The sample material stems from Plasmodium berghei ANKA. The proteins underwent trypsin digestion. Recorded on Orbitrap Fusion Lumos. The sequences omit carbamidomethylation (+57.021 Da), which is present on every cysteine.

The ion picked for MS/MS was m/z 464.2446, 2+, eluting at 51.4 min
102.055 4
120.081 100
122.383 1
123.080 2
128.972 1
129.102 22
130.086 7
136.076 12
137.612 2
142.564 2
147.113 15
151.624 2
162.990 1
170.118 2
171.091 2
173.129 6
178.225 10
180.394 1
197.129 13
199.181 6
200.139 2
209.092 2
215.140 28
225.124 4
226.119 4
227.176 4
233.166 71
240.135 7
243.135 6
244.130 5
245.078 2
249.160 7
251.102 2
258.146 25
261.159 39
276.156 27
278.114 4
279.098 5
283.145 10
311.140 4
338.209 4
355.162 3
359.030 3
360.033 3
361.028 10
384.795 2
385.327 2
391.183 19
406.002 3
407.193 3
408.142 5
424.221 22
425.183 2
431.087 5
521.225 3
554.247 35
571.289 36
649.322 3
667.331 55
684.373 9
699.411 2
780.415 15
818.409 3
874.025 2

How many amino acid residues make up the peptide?
Peptide length = 7 residues.

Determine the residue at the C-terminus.
K, lysine.

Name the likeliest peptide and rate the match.
FLIYDEK (confidence 99%)

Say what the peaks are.
102.055 -> imm E, 120.081 -> imm F, 129.102 -> y(1)-H2O, 130.086 -> y(1)-NH3, 136.076 -> imm Y, 147.113 -> y(1), 199.181 -> internal LI-CO, 227.176 -> internal LI, 233.166 -> a(2), 245.078 -> internal DE, 251.102 -> internal YD-CO, 258.146 -> y(2)-H2O, 261.159 -> b(2), 276.156 -> y(2), 279.098 -> internal YD, 391.183 -> y(3), 408.142 -> internal YDE, 521.225 -> internal IYDE, 554.247 -> y(4), 649.322 -> y(5)-H2O, 667.331 -> y(5), 780.415 -> y(6)

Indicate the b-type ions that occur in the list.
b2.